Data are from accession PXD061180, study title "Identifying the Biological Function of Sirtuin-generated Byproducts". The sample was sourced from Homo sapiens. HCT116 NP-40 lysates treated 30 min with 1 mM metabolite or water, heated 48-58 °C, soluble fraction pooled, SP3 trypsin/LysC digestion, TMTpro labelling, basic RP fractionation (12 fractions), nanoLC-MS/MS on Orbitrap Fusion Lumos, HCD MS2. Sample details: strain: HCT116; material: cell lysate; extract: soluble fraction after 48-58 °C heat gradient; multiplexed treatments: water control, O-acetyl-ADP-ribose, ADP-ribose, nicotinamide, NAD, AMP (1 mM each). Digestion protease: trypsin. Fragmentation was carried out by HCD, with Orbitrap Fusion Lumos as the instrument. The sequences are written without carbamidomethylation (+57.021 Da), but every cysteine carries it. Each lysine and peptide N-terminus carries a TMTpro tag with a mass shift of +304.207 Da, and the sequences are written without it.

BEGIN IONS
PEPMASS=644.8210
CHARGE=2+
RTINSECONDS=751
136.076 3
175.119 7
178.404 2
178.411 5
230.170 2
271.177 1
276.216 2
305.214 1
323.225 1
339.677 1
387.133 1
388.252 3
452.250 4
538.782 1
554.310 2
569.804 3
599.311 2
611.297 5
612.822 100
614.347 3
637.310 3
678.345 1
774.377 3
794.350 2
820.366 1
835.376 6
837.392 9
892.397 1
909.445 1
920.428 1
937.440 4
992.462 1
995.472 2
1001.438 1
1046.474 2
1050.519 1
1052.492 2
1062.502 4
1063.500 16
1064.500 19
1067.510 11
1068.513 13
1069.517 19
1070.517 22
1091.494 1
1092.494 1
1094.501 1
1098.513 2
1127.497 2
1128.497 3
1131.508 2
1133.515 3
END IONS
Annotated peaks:
612.822 precursor-CH4SO++
837.392 y6+
175.119 y1+
611.297 y4+
937.440 b5-CH4SO+
452.250 b1+
774.377 b4-CH4SO+
136.076 imm(Y)
614.347 b3-CH4SO+
820.366 b4-H2O+
1001.438 b5+
271.177 y2-NH3+
305.214 whole tag
678.345 b3+
1050.519 b6-CH4SO+
Peptide: M[Oxidation]PECYIR 90%
Formula: C49[13C]7H90N12[15N]2O16S2; Theoretical neutral mass: 1287.6276 Da; Precursor mass error: -0.1 ppm; Intensity explained: 46%; Bond coverage: 4 of 6; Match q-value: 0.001